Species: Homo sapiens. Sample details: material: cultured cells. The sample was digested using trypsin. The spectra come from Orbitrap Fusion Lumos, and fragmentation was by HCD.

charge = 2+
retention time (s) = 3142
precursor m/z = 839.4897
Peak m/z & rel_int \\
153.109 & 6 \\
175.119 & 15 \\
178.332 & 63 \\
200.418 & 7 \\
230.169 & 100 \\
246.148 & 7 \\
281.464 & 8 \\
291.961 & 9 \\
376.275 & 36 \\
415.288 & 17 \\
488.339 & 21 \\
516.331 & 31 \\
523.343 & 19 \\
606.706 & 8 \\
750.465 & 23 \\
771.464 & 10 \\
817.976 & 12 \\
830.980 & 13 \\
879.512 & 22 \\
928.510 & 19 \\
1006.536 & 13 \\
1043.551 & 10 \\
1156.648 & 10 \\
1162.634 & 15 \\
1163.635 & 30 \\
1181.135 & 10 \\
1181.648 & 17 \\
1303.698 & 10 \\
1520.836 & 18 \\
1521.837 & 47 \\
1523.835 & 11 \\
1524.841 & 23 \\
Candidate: K[TMT6plex]GTPWEGGLFK[TMT6plex]
ID confidence: 80%
Other candidates: [TMT6plex]-KGTPWEGGLFK[TMT6plex] 10%
Measured neutral mass: 1676.965 Da
Peak annotations (first sequence):
376.275  y1+
523.343  y2+
750.465  y5+
879.512  y6+
1162.634  y8+
415.288  b2+
516.331  b3+
928.510  b6+
1303.698  y10-NH3+
488.339  a3+
830.980  precursor-NH3++
230.169  cleaved tag